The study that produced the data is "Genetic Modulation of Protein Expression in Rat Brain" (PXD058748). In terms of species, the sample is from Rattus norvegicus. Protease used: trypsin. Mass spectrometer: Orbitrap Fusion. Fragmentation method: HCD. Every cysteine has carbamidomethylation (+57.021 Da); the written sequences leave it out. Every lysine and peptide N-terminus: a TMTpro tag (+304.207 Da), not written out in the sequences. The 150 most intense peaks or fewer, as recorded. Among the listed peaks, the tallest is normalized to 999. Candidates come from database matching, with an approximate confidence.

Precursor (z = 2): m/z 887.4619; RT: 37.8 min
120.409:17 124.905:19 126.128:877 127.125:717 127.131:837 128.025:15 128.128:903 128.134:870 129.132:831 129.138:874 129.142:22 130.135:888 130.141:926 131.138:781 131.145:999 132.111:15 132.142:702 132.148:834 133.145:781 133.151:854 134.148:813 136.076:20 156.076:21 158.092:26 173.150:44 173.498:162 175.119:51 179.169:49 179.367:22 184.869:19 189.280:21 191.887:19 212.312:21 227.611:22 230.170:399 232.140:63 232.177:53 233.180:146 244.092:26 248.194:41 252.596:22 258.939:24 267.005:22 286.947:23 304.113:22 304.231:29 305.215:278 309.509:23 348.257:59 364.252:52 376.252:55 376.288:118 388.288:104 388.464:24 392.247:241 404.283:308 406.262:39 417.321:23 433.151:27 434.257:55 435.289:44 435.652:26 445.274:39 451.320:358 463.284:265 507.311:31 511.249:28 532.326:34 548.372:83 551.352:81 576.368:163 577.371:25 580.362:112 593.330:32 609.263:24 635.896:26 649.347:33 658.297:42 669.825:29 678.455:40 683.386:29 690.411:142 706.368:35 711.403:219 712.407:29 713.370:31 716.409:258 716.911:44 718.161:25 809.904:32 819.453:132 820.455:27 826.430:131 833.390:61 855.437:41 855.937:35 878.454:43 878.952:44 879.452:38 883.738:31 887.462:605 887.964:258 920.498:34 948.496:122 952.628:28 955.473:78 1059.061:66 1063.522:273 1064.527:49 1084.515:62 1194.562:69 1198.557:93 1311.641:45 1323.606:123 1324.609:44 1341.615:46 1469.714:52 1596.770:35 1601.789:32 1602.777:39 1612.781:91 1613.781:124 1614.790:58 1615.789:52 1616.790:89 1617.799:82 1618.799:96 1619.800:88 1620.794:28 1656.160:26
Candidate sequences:
1) SALNEEDMEK (confidence 0.99)
Modifications: only the fixed ones; Monoisotopic mass: 1772.9112 Da; Mass error: -1.1 ppm; Share of listed intensity explained: 81%; Cleavages seen: 9 of 9; Precursor neutral mass: 1772.909 Da
Assignments:
  126.128 reporter
  127.125 reporter
  127.131 reporter
  128.128 reporter
  128.134 reporter
  129.132 reporter
  129.138 reporter
  129.142 reporter
  130.135 reporter
  130.141 reporter
  131.138 reporter
  131.145 reporter
  132.142 reporter
  132.148 reporter
  133.145 reporter
  133.151 reporter
  134.148 reporter
  244.092 int. NE
  305.215 tag ion
  364.252 a(1)
  392.247 b(1)
  435.289 a(2)
  445.274 b(2)-H2O
  451.320 y(1)
  463.284 b(2)
  548.372 a(3)
  576.368 b(3)
  577.371 b(3) isotope
  580.362 y(2)
  690.411 b(4)
  711.403 y(3)
  712.407 y(3) isotope
  819.453 b(5)
  820.455 b(5) isotope
  826.430 y(4)
  878.454 p-H2O++
  878.952 p-H2O++ isotope
  879.452 p-H2O++ 2nd isotope
  887.462 p++
  887.964 p++ isotope
  920.498 a(6)
  948.496 b(6)
  955.473 y(5)
  1063.522 b(7)
  1064.527 b(7) isotope
  1084.515 y(6)
  1194.562 b(8)
  1198.557 y(7)
  1311.641 y(8)
  1323.606 b(9)
  1324.609 b(9) isotope